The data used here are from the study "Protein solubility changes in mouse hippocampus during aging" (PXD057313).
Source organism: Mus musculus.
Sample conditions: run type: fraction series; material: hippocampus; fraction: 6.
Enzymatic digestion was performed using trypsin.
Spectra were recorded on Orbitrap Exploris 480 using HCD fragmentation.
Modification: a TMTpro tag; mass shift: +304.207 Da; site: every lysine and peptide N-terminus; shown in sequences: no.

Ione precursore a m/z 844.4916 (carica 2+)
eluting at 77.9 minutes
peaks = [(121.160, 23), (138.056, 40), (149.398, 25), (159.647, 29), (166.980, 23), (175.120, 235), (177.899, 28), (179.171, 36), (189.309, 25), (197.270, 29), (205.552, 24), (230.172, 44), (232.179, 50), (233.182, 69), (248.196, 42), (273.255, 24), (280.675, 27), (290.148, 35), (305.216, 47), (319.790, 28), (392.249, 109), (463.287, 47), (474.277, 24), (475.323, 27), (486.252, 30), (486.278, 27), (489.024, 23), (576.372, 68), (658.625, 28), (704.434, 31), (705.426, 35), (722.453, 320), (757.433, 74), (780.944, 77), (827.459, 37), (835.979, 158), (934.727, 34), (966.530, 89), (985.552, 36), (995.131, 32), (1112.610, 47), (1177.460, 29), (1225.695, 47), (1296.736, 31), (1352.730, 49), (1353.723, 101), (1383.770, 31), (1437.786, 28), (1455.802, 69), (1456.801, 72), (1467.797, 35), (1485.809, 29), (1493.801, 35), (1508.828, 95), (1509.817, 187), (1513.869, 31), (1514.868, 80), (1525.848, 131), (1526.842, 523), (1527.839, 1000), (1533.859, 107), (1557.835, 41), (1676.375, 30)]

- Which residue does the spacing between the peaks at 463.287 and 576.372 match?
  The match is leucine or isoleucine (L/I): gap 113.085, residue mass 113.084.

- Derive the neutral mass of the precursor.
  Neutral mass: 1686.969 Da; formula: (m/z − 1.00728) × 2.

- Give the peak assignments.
  175.120: y(1)+ | 290.148: y(2)+ | 305.216: tag ion | 392.249: b(1)+ | 463.287: b(2)+ | 576.372: b(3)+ | 704.434: b(4)+ | 705.426: y(3)-NH3+ | 722.453: y(3)+ | 757.433: b(8)++ | 835.979: parent-NH3++ | 966.530: b(6)+ | 1112.610: y(6)+ | 1225.695: y(7)+ | 1296.736: y(8)+ | 1513.869: b(8)+

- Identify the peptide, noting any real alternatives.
  SALQFDKDR
Assignment confidence: very strong